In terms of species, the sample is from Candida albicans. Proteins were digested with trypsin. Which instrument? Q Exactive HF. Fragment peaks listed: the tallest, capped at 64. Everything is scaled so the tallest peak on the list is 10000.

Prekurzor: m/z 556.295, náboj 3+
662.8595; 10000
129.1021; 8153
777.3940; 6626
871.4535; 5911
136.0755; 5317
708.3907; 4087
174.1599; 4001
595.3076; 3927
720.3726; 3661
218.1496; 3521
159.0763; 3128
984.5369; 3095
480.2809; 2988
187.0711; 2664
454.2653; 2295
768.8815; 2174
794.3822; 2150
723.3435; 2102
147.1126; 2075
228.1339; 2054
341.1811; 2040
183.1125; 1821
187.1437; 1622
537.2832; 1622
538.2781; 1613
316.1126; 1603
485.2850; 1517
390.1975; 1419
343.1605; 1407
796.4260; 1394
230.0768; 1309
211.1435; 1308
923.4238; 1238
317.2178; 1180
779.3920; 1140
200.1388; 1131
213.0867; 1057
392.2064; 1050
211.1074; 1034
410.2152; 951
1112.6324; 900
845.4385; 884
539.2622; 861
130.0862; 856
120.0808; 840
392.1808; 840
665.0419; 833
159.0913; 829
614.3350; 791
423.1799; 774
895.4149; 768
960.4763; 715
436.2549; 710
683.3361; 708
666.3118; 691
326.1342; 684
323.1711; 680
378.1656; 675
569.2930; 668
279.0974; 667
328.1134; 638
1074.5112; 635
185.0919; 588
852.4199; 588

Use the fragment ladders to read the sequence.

The 3+ precursor at m/z 556.295 corresponds to a neutral mass of 1665.863 Da.

y ions: C-terminus first, starting mass water plus a proton (19.018):
y1 147.1126: +128.0948 = K
y2 218.1496: +71.0370 = A
y3 317.2178: +99.0682 = V
y4 480.2809: +163.0631 = Y
y5 595.3076: +115.0267 = D
y6 708.3907: +113.0831 = L/I
y7 871.4535: +163.0628 = Y
y8 984.5369: +113.0834 = L/I
y9 1112.6324: +128.0955 = K
Mass difference, last y ion to MH+: 554.24 = a gap of unknown composition

We read the b series from the N-terminus, starting from a proton (1.007):
b2 228.1339: +227.1266 = a gap (could be A + R, or L/I + N, or Q + V, in either order)
b3 343.1605: +115.0266 = D
b ion 683.3361: +340.1756 = a gap of unknown composition
b ion 796.4260: +113.0899 = L/I

Given the precursor mass, the b ion at 343.1605 and the y ion at 1112.6324 break bonds that are 212.08 apart: a gap (could be D + P, in either order)

Combined: {227.1266}D{212.08}KLYLDYVAK. These steps give only the mass of each gap. Any L could be I.

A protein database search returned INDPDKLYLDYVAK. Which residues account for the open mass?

227.1266 = IN (calculated 227.127)
212.08 = PD (calculated 212.080)
Total: 1665.861 Da calculated, 1665.863 Da from the precursor.

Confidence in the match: very strong, 99%
Peak assignments: {"662.8595": "y(11)^2", "129.1021": "y(1)-H2O", "777.3940": "y(13)^2", "871.4535": "y(7)", "136.0755": "immonium Y", "708.3907": "y(6)", "595.3076": "y(5)", "720.3726": "y(12)^2", "218.1496": "y(2)", "984.5369": "y(8)", "480.2809": "y(4)", "454.2653": "internal PDKL", "768.8815": "y(13)-NH3^2", "147.1126": "y(1)", "228.1339": "b(2)", "341.1811": "internal PDK", "390.1975": "b(7)-NH3^2", "343.1605": "b(3)", "796.4260": "b(7)", "230.0768": "internal ND", "317.2178": "y(3)", "779.3920": "b(7)-NH3", "200.1388": "a(2)", "213.0867": "internal DP", "211.1074": "b(2)-NH3", "1112.6324": "y(9)", "130.0862": "y(1)-NH3", "392.1808": "internal YLD", "614.3350": "y(10)^2", "683.3361": "b(6)", "666.3118": "b(6)-NH3", "326.1342": "b(3)-NH3", "378.1656": "internal DYV", "279.0974": "internal DY", "328.1134": "internal DPD", "185.0919": "internal DP-CO"}